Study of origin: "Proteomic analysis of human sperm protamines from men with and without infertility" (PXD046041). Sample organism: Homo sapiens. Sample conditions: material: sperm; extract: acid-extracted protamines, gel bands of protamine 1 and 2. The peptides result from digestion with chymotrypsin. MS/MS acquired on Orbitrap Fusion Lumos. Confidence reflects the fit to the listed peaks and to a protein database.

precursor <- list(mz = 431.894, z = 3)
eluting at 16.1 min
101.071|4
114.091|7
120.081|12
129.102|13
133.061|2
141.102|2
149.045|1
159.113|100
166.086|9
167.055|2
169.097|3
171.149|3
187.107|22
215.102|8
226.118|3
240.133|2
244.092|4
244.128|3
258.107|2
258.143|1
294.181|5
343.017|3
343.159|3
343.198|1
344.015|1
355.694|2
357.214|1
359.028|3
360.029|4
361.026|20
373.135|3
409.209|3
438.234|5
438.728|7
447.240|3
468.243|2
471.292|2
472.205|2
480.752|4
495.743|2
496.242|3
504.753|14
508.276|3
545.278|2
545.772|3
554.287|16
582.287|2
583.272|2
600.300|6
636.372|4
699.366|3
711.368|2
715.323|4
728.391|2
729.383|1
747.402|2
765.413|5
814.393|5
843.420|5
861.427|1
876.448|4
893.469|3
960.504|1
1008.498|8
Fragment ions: 101.07 -> immonium Q | 120.08 -> immonium F | 159.11 -> a(2) | 166.09 -> y(1) | 169.10 -> b(2)-H2O | 187.11 -> b(2) | 215.10 -> int(VD) | 240.13 -> int(EK-H2O) | 244.09 -> int(DQ) | 244.13 -> int(DK) | 258.11 -> int(QE) | 258.14 -> int(EK) | 294.18 -> y(2) | 343.16 -> int(VDQ) | 343.20 -> int(KVD) | 357.21 -> int(EKV) | 373.14 -> int(DQE) | 409.21 -> y(3) | 438.23 -> y(7)-H2O 2+ | 438.73 -> y(7)-NH3 2+ | 447.24 -> y(7) 2+ | 471.29 -> int(KVDK) | 472.21 -> int(VDQE) | 495.74 -> y(8)-H2O 2+ | 496.24 -> y(8)-NH3 2+ | 504.75 -> y(8) 2+ | 508.28 -> y(4) | 545.28 -> y(9)-H2O 2+ | 545.77 -> y(9)-NH3 2+ | 554.29 -> y(9) 2+ | 636.37 -> y(5) | 747.40 -> y(6)-H2O | 765.41 -> y(6) | 876.45 -> y(7)-NH3 | 893.47 -> y(7) | 1008.50 -> y(8)
Sequences that fit:
#1 SVVDQEKVDKF, near certain
Mods: none; Monoisotopic mass: 1292.6612 Da; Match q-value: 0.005; Organism: Homo sapiens; Neutral mass: 1292.660 Da; Order taken from the database: S1-V2